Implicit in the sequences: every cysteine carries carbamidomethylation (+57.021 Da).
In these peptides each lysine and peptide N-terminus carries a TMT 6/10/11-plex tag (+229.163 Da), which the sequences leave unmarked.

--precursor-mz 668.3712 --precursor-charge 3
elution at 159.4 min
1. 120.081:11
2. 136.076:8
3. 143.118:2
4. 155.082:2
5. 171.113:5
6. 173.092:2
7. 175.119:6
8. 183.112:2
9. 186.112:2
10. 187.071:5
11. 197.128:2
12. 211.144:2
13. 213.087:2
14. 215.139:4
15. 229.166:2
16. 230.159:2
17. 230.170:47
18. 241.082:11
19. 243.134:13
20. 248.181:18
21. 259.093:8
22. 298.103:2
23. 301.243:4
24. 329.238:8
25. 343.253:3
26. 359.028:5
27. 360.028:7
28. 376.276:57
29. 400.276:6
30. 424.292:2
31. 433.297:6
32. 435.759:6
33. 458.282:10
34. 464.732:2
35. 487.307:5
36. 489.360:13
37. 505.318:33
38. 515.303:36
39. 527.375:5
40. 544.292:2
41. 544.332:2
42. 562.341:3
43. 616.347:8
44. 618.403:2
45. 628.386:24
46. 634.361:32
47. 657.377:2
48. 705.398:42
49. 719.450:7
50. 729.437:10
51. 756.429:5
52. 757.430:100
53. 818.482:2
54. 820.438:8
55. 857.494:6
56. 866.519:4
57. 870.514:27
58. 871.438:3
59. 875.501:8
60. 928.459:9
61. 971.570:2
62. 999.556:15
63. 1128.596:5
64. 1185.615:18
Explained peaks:
ion	m/z
y1 +K	376.276
y2 +E	505.318
y3 +E	634.361
y4 +A	705.398
y5 +L	818.482
y6 +G	875.501
b1 +V	329.238
b2 +A	400.276
b3 +D	515.303
b4 +L	628.386
b5 +E	757.430
b6 +L	870.514
b7 +E	999.556
b8 +E	1128.596
b9 +G	1185.615
y3-H2O	616.347
y6-H2O	857.494
a1	301.243
a3	487.307
a5	729.437
int(GL-CO)	143.118
int(GL)	171.113
int(AD)	187.071
int(LE-CO)	215.139
int(EE-H2O)	241.082
int(LE)	243.134
int(EE)	259.093
tag ion	230.170
Ranked matches:
1. VADLELEEGLAEEK (confidence 0.99)
Mods: only the fixed ones
Monoisotopic mass: 2002.0876 Da
Backbone bonds with an ion: 13 of 13
Protein match: Calcium/calmodulin-dependent protein kinase type IV (CAMK4, Q16566)
Neutral mass: 2002.092 Da
Order not fixed by the main ion series: none

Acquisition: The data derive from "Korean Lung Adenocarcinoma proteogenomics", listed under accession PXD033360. The sample was sourced from Homo sapiens. enzyme=trypsin. Fragmentation by HCD; spectra measured on Q Exactive.